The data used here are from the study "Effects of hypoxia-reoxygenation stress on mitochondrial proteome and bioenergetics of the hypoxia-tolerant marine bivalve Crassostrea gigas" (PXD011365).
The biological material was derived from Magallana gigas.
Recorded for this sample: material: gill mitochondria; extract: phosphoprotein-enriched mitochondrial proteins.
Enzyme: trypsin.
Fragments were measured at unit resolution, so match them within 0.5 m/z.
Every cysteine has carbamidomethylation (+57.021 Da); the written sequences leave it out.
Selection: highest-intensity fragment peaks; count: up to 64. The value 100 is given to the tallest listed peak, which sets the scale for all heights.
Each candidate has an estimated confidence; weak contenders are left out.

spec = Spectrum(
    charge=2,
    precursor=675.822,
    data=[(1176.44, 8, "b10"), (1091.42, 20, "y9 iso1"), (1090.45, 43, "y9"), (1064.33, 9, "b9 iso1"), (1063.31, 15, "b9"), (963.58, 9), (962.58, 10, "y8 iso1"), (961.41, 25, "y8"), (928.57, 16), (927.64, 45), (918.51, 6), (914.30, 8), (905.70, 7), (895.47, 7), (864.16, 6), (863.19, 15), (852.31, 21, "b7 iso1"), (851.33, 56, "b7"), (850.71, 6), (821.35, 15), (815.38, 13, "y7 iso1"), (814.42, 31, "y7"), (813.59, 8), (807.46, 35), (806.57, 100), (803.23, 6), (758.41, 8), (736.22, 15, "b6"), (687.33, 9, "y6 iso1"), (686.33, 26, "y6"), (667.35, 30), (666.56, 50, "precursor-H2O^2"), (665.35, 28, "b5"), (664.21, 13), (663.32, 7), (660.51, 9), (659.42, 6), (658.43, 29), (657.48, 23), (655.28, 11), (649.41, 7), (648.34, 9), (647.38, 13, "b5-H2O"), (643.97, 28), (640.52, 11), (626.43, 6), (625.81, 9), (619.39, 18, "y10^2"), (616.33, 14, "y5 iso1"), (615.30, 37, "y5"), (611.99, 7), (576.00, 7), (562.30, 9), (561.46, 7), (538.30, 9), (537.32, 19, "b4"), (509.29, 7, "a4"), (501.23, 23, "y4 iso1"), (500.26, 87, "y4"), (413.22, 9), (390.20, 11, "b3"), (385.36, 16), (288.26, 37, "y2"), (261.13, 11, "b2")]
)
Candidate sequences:
  IM(ox)EFQADPDIR, very high
Modified residues: oxidation on M2; Chemical formula: C58H91N15O20S; Calculated mass: 1349.6286 Da; Matched intensity: 54%; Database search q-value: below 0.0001; Measured neutral mass: 1349.629 Da; Stretches of unproven order: P8-D9